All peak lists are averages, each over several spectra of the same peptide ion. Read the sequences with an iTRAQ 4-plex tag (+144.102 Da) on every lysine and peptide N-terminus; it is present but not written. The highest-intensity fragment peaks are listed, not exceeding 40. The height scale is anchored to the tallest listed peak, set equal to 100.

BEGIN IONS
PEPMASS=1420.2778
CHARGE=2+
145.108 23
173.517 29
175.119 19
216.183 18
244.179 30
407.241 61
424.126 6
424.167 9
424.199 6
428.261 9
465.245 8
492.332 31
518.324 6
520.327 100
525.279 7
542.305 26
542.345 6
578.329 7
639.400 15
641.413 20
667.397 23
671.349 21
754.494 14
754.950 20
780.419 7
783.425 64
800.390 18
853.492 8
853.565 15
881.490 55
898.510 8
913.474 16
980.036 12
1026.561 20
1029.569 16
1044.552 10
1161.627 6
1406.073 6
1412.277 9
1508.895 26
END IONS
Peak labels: b3 (520.327), b2 (407.241), b6 (881.490), a3 (492.332), b1 (244.179), y12 (1508.895), y5 (542.305), whole tag (145.108), b4 (667.397), y6 (671.349), y9 (1026.561), y12(2+) (754.950), y1 (175.119), a1 (216.183), y7 (800.390), y17(2+) (1029.569), y8 (913.474), a4 (639.400), y16(2+) (980.036), b7 (1044.552), y4 (428.261), a6 (853.492), y15(2+) (898.510), y5-NH3 (525.279)
Likeliest peptide: VYLFDVYTGEPLKIIEENGPVR, almost certain
Matched intensity: 73%; Bonds covered: 15 of 21; Stretches of unproven order: T8-E10, P11-K13, G19-V21

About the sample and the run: Origin (species): Plasmodium falciparum. The data were collected using HCD fragmentation.